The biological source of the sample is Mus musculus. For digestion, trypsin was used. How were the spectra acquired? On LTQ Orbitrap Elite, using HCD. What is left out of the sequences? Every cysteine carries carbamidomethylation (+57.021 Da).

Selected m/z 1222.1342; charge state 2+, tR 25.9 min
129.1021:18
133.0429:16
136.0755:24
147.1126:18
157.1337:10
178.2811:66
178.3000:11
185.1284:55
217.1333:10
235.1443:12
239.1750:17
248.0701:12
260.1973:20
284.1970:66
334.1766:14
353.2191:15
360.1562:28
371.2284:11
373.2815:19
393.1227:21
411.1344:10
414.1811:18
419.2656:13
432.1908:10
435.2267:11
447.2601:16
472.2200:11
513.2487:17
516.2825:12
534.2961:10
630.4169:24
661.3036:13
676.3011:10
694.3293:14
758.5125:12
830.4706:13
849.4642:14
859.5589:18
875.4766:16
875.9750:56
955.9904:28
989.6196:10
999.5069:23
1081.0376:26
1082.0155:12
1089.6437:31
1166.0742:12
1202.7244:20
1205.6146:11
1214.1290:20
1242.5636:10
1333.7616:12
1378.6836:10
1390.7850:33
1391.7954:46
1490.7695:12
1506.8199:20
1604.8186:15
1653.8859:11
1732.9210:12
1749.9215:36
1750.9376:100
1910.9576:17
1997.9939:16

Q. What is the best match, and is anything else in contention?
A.
1. IAVYSCPFDGMITETKGTVLIK	99%

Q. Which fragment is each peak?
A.
129.1021 → y1-H2O
133.0429 → immonium C(cam)
136.0755 → immonium Y
147.1126 → y1
157.1337 → a2
185.1284 → b2
260.1973 → y2
284.1970 → b3
334.1766 → AVY internal
360.1562 → PFD internal
371.2284 → GTVL internal
373.2815 → y3
393.1227 → YSC-H2O internal
411.1344 → YSC internal
419.2656 → a4
447.2601 → b4
516.2825 → b5-H2O
534.2961 → b5
630.4169 → y6
661.3036 → PFDGMI internal
676.3011 → b6-H2O
694.3293 → b6
758.5125 → y7
859.5589 → y8
875.4766 → y16++
1089.6437 → y10
1202.7244 → y11
1333.7616 → y12
1390.7850 → y13
1391.7954 → y13 isotope
1732.9210 → y16-NH3
1749.9215 → y16

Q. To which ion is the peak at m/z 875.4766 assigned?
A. mz=875.4766; ion=y16++; description=the last 16 residues (PFDGMITETKGTVLIK), charge 2+

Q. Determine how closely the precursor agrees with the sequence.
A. Theoretical m/z 1222.1342; mass error 0.0 ppm.

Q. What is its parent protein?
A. T-complex protein 1 subunit theta (Cct8, P42932), residues 239 to 260; the same sequence is also encoded elsewhere (other genes: 1).

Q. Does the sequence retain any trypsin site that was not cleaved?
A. The enzyme failed to cut after K16, giving a count of 1.